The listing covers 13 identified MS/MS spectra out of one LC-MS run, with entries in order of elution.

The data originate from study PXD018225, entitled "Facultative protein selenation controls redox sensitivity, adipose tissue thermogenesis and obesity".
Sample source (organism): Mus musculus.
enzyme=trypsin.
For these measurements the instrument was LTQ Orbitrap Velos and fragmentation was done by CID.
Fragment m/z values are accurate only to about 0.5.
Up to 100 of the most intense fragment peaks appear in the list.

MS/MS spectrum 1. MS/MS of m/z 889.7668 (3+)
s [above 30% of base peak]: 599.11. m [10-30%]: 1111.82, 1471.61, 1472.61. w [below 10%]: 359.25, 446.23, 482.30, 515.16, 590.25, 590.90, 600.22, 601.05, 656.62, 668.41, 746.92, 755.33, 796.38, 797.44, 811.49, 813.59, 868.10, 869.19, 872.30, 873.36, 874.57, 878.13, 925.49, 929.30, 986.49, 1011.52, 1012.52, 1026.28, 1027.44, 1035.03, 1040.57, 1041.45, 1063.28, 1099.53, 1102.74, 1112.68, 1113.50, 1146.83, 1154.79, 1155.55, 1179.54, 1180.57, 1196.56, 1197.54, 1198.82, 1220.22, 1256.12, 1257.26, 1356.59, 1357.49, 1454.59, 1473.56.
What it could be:
1) [TMT6plex]-ESPGPGGSSGGQEDPASQQWARPR (90%)
Chemical formula: C108[13C]4H172N35[15N]O40 | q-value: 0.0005 | Stretches of unproven order: P3-S8, S9-E13, P15-R22, P23-R24
Peak annotations:
599.11  y10(2+)
1471.61  b14
1472.61  b14+i
1111.82  y22(2+) or b21-H2O(2+)
1196.56  y10
1198.82  b22(2+)
1197.54  y10+i
590.90  y16(3+)
359.25  b1
446.23  b2
1356.59  b13
1357.49  b13+i

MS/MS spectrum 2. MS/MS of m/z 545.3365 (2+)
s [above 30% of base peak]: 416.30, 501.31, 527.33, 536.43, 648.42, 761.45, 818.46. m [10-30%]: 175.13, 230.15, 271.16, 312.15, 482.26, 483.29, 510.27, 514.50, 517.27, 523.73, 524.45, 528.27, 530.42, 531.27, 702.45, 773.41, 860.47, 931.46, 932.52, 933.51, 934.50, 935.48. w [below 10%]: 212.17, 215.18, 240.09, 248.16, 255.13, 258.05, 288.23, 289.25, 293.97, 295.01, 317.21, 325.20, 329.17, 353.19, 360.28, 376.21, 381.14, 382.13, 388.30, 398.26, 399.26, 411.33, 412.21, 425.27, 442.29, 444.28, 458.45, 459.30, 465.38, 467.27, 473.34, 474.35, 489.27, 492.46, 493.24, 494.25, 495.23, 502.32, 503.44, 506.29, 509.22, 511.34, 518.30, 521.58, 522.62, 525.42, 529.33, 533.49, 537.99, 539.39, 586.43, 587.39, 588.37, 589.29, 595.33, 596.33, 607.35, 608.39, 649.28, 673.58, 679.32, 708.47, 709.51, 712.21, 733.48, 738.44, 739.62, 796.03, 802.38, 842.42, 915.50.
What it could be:
1) [TMT6plex]-SAIFLGPR (99%)
Chemical formula: C48[13C]4H85N12[15N]O12 | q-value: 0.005 | Stretches of unproven order: none
Peak annotations:
761.45  b5
648.42  b4
536.43  p-H2O(2+)
818.46  b6
501.31  b3
773.41  y7
312.15  y3-NH3
175.13  y1
702.45  y6
388.30  b2
255.13  y2-NH3
589.29  y5
317.21  b1
473.34  a3
425.27  y4-NH3
442.29  y4
915.50  b7
360.28  a2
502.32  b3+i
329.17  y3
649.28  b4+i

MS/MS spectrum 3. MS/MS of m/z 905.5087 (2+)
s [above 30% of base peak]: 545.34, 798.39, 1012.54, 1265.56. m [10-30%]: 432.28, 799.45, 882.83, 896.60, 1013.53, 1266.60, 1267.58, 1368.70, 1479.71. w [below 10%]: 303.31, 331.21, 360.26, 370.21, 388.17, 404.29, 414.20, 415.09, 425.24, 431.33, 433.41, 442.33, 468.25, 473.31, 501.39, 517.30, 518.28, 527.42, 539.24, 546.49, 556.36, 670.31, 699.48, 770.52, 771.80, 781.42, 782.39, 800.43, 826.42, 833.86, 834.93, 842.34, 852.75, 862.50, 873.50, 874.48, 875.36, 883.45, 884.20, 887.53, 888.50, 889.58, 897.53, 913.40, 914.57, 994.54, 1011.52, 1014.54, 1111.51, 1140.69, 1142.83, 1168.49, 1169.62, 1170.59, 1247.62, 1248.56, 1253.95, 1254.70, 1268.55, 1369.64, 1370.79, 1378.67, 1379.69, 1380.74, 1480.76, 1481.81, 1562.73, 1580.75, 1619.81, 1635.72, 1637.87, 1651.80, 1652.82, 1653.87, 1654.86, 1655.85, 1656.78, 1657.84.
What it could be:
1) [TMT6plex]-TTLPGVVDGANNPGIR (99%)
Chemical formula: C75[13C]4H133N22[15N]O25 | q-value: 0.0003 | Stretches of unproven order: G9-A10, P13-I15
Peak annotations:
1265.56  y13
798.39  y8
1012.54  y10 or b8
545.34  b3
1266.60  y13+i
432.28  b2
799.45  y8+i
896.60  p-H2O(2+)
1368.70  b12
1479.71  y15
527.42  b3-H2O
517.30  a3
1378.67  y14
1168.49  y12
442.33  y4
414.20  b2-H2O
897.53  b7
913.40  y9
331.21  b1
1635.72  b15
770.52  a6
546.49  b3+i
699.48  b5
670.31  y6
1254.70  b11
425.24  y4-NH3
1248.56  y13-NH3
1111.51  y11
1379.69  y14+i
303.31  a1
1480.76  y15+i
914.57  y9+i
404.29  a2
1369.64  b12+i
433.41  b2+i
1169.62  y12+i
415.09  b2-H2O+i

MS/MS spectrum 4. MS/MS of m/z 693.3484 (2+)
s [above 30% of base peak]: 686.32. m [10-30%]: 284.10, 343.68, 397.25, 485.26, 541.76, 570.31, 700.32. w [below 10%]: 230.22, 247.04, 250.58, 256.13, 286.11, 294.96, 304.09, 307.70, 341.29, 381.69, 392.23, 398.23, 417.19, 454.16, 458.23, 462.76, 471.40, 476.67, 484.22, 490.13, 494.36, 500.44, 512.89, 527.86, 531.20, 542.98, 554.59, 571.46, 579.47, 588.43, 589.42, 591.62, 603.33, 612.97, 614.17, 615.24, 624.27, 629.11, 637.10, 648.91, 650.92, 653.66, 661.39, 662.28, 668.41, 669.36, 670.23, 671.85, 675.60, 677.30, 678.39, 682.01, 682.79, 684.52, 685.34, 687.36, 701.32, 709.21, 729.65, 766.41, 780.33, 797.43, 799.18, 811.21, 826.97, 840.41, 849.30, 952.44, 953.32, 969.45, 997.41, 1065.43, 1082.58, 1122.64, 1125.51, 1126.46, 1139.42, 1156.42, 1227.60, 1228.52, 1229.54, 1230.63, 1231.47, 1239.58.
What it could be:
1) [TMT6plex]-NRADPWLGC[Nethylmaleimide] (99%)
Chemical formula: C58[13C]4H93N16[15N]O17S | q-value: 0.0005 | Stretches of unproven order: N1-R2, A3-D4
Peak annotations:
686.32  b4
541.76  b7(2+)
343.68  b4(2+)
700.32  y5
570.31  b8(2+)
485.26  b6(2+)
669.36  b4-NH3
687.36  b4+i
247.04  y1
969.45  b6
952.44  b6-NH3
1082.58  b7
417.19  y3
304.09  y2
701.32  y5+i
500.44  b2
603.33  y4
670.23  b4-NH3+i
668.41  b4-H2O
953.32  b6-NH3+i

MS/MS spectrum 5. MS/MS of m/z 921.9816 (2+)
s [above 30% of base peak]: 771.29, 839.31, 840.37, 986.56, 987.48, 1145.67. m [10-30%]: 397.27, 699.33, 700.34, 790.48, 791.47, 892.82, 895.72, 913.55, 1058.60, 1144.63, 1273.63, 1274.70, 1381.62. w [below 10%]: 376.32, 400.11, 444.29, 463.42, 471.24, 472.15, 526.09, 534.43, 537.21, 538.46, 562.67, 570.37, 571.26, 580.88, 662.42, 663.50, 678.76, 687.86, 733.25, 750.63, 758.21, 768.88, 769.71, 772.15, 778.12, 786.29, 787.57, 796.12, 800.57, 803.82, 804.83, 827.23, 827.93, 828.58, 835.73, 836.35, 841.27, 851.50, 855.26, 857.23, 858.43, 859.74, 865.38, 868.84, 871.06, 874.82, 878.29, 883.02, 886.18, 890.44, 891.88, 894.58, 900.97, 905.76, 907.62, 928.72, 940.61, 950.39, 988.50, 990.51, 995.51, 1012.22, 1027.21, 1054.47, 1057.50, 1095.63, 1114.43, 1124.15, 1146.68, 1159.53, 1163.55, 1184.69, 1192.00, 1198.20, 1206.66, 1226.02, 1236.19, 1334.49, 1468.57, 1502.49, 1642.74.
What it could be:
1) [Acetyl]-MEPAVESAPVGAQASK[TMT6plex] (99%)
Chemical formula: C76[13C]4H132N19[15N]O27S | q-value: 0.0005 | Stretches of unproven order: P9-V10, G11-A12
Peak annotations:
986.56  y8
771.29  y14(2+)
839.31  b8-H2O
1144.63  y10
699.33  b6
790.48  y6
1273.63  y11
835.73  y15(2+)
857.23  b8
1057.50  y9
570.37  b5
662.42  y4
534.43  y3
471.24  b4
463.42  y2
786.29  b7
376.32  y1
1163.55  b12-H2O
858.43  b8+i
663.50  y4+i
400.11  b3

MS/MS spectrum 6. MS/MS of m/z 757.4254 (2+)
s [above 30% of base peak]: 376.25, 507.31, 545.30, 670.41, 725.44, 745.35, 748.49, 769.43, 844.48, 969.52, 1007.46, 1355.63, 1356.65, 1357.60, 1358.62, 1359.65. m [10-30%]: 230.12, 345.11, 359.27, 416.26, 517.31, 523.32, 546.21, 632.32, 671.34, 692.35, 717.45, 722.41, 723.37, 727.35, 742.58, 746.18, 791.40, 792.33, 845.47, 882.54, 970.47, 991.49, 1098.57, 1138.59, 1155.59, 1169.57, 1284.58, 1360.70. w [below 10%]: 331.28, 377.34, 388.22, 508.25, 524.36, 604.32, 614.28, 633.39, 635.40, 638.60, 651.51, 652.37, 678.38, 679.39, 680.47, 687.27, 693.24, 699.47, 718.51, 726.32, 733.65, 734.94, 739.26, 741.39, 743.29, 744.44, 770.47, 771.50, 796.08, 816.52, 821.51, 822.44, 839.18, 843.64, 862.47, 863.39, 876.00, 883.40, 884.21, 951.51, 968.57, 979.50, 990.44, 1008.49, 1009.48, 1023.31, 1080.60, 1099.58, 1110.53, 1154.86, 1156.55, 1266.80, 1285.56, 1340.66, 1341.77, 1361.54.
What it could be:
1) [TMT6plex]-DAESLVYMK[TMT6plex] (99%)
Chemical formula: C62[13C]8H114N12[15N]2O20S | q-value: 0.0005 | Stretches of unproven order: none
Peak annotations:
670.41  y3
844.48  b6
969.52  y6
545.30  b3
507.31  y2
1007.46  b7
376.25  y1
769.43  y4
745.35  b5
748.49  p-H2O(2+)
1169.57  y8
632.32  b4
1138.59  b8
345.11  b1
882.54  y5
1098.57  y7
727.35  b5-H2O
416.26  b2
845.47  b6+i
970.47  y6+i
517.31  a3
546.21  b3+i
671.34  y3+i
359.27  y1-NH3
746.18  b5+i
951.51  y6-H2O
604.32  a4
614.28  b4-H2O
979.50  a7
388.22  a2
770.47  y4+i
1099.58  y7+i
1008.49  b7+i
508.25  y2+i
883.40  y5+i
1110.53  a8
633.39  b4+i
1080.60  y7-H2O
377.34  y1+i

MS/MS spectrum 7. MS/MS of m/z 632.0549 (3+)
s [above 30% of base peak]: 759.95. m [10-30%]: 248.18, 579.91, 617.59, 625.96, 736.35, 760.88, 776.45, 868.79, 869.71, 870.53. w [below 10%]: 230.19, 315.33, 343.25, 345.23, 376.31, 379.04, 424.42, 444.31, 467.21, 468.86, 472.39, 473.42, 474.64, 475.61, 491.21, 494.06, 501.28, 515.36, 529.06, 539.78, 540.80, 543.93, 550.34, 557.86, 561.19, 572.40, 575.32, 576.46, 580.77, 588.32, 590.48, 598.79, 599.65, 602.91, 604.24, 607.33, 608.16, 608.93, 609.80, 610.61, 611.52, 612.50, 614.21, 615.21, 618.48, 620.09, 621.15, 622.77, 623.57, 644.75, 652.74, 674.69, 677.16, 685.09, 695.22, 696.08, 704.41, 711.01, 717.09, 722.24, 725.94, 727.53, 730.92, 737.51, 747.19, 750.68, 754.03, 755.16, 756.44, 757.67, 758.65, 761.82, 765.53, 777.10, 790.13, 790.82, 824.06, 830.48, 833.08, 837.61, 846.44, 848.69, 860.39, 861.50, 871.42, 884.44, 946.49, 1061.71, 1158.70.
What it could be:
1) [TMT6plex]-ITYEPITTTLK[TMT6plex]R (99%)
Chemical formula: C81[13C]8H150N18[15N]2O24 | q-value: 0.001 | Stretches of unproven order: Y3-E4, P5-I6, T7-K11
Peak annotations:
579.91  y8(2+)
736.35  b4
776.45  y11(2+)
860.39  b11(2+)
737.51  b4+i
343.25  b1
946.49  b6
1158.70  y8
725.94  y10(2+)
444.31  b2

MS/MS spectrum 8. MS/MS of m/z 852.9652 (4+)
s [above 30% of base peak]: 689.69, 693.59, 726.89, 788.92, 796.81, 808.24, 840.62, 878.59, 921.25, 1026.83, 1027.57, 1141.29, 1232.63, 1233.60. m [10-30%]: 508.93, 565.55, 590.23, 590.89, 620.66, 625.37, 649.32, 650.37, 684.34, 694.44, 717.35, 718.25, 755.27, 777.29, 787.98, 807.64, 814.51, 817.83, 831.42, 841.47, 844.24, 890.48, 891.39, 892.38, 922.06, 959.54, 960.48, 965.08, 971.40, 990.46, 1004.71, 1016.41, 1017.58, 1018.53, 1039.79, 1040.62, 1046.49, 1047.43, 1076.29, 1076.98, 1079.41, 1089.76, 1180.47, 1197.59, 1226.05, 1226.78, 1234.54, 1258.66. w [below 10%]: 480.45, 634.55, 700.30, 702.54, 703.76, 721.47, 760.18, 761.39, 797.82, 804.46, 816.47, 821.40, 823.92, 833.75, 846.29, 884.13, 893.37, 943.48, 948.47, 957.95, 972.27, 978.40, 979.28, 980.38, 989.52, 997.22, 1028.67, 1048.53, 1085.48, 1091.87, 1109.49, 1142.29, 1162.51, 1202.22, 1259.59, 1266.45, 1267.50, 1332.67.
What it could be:
1) [TMT6plex]-ETQEELGLEVPK[TMT6plex]EHVWGVLQPVYDR (99%)
Chemical formula: C149[13C]8H244N36[15N]2O46 | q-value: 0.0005 | Stretches of unproven order: E1-E4, L8-E9, P11-H14, P21-R25
Peak annotations:
1026.83  y15(2+)
921.25  b20(3+)
693.59  b14(3+)
1232.63  y10
840.62  b18(3+)
878.59  b19(3+)
1233.60  y10+i
1076.29  y16(2+)
890.48  y7
649.32  y5
717.35  b4
1016.41  b7
1046.49  y9
959.54  b6
891.39  y7+i
777.29  y6
1047.43  y9+i
1039.79  b14(2+)
1258.66  b9
960.48  b6+i
989.52  y8
846.29  b5
700.30  b4-NH3
1259.59  b9+i

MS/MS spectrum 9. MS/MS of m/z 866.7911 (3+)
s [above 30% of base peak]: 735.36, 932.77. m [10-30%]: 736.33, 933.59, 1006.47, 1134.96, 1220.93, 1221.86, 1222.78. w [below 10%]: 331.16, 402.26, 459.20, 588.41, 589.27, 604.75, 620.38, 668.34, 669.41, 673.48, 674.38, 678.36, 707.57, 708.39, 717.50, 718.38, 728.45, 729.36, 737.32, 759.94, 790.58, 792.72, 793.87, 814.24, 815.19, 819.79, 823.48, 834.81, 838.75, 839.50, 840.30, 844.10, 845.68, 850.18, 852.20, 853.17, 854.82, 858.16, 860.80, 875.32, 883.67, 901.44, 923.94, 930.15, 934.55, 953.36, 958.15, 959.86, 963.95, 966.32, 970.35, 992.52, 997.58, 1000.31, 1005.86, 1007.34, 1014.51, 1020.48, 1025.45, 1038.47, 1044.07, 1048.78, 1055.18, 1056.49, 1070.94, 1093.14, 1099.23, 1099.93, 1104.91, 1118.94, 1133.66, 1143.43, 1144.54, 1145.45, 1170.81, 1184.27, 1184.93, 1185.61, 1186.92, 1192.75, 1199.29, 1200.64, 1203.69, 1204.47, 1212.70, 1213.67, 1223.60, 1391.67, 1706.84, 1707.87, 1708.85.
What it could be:
1) [TMT6plex]-TAGTIC[Nethylmaleimide]LETFK[TMT6plex]DFPQMGR (99%)
Chemical formula: C110[13C]8H186N26[15N]2O33S2 | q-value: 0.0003 | Stretches of unproven order: G3-I5, L7-E8, T9-K11, P14-M16
Peak annotations:
932.77  b12(2+)
735.36  y6
736.33  y6+i
1006.47  b13(2+)
1134.96  y17(2+)
588.41  y5
1143.43  b8
1212.70  b17(2+)
728.45  y10(2+)
1099.23  y16(2+)
673.48  b5
1144.54  b8+i
589.27  y5+i
901.44  b6
1184.27  b16(2+)
875.32  b11(2+)
674.38  b5+i

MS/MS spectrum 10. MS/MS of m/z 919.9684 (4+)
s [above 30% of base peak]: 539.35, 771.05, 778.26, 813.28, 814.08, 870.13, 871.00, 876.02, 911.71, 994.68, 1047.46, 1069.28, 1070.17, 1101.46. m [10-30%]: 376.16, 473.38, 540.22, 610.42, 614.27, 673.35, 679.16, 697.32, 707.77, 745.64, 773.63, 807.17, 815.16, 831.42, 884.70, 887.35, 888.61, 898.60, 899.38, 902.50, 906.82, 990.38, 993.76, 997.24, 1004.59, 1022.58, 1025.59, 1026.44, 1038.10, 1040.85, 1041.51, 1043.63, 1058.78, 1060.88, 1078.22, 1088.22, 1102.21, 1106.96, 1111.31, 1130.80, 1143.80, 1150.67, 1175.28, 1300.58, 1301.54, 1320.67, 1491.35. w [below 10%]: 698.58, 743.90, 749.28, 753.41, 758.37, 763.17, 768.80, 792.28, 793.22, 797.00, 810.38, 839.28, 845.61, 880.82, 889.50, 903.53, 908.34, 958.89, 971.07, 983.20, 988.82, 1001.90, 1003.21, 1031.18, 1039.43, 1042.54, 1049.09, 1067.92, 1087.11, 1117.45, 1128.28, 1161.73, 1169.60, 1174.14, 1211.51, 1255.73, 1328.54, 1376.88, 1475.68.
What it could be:
1) [TMT6plex]-RPEFFTFGGNTAALTPLSPSTSENC[Nethylmaleimide]SAYK[TMT6plex] (99%)
Chemical formula: C159[13C]8H252N38[15N]2O51S | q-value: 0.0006 | Stretches of unproven order: R1-A12, T15-L17, P19-T21, S22-E23
Peak annotations:
870.13  b14(2+)
1069.28  b18(2+)
539.35  y2
771.05  y11(2+)
911.71  b15-H2O(2+)
778.26  b12(2+)
813.28  b13(2+)
1026.44  y16(2+)
1025.59  b17(2+)
376.16  y1
610.42  y3
697.32  y4
540.22  y2+i
1211.51  b8 or b21(2+)
1255.73  y8
1376.88  b24(2+)
1039.43  y6
908.34  y5-NH3

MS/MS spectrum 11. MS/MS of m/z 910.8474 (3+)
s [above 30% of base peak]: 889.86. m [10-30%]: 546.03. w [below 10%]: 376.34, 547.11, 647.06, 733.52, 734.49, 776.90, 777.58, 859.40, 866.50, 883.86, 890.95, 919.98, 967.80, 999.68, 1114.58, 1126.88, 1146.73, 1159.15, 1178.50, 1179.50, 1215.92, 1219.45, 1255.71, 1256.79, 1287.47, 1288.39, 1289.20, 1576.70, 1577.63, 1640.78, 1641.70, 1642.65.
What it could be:
1) [TMT6plex]-ANPGFSM[Oxidation]LDFLSDK[TMT6plex]PFIK[TMT6plex] (90%)
Chemical formula: C119[13C]12H203N24[15N]3O33S | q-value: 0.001 | Stretches of unproven order: A1-D9, F10-D13, P15-K18
Peak annotations:
546.03  y5(2+)
776.90  y9(2+)
733.52  y4
734.49  y4+i
1640.78  b13

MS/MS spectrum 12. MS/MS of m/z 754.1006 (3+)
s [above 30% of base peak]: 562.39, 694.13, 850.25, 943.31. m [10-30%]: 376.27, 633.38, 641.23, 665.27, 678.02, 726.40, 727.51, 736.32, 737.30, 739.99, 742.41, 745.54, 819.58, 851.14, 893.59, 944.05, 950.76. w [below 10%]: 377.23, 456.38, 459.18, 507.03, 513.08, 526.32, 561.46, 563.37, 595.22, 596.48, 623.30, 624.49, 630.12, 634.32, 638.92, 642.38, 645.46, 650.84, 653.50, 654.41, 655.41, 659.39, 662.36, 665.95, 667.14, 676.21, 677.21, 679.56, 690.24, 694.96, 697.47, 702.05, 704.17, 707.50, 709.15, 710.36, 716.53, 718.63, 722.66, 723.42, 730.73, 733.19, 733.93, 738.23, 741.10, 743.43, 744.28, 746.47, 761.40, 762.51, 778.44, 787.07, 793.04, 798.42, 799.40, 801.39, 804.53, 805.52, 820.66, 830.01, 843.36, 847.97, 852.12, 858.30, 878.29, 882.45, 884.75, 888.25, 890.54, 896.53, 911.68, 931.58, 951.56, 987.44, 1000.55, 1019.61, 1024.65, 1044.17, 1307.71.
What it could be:
1) [TMT6plex]-VVLLTQEMDAGIQAWK[TMT6plex] (90%)
Chemical formula: C97[13C]8H172N22[15N]2O28S | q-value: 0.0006 | Stretches of unproven order: V1-L4, T5-A10
Peak annotations:
850.25  b14(2+)
694.13  b11(2+)
562.39  y2
943.31  b15(2+)
376.27  y1
633.38  y3
665.27  b10(2+)
563.37  y2+i
761.40  y4
654.41  b4
931.58  y6
634.32  y3+i
377.23  y1+i

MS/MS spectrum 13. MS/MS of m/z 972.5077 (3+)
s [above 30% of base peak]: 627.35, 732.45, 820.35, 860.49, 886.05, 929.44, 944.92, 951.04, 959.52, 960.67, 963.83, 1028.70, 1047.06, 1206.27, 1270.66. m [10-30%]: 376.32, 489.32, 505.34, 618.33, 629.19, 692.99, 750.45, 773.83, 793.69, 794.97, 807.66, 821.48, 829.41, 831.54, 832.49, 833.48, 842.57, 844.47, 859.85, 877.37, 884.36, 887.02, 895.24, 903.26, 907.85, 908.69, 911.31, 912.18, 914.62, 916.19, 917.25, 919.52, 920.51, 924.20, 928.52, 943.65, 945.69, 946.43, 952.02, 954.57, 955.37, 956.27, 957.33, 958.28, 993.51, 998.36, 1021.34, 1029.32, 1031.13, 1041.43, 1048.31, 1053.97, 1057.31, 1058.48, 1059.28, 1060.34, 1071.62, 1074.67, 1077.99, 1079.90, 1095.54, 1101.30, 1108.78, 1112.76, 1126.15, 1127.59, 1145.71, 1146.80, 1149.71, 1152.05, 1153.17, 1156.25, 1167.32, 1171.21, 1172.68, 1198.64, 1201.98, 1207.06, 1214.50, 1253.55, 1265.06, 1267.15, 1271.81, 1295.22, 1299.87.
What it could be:
1) [TMT6plex]-AQEAC[Nethylmaleimide]GPLEMDSALSVVQNLEK[TMT6plex] (99%)
Chemical formula: C119[13C]8H209N29[15N]2O42S2 | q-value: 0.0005 | Stretches of unproven order: A1-E9, M10-D11, S12-L14
Peak annotations:
1206.27  b20(2+)
820.35  b13-H2O(2+)
1028.70  b17(2+)
860.49  y5
1270.66  b21(2+)
886.05  b14(2+)
732.45  y4
929.44  b15(2+)
959.52  y6
1149.71  b19(2+)
829.41  b13(2+) or a5
376.32  y1
750.45  b11(2+)
1058.48  y7
505.34  y2
1145.71  y8
1253.55  b9
618.33  y3
1059.28  y7+i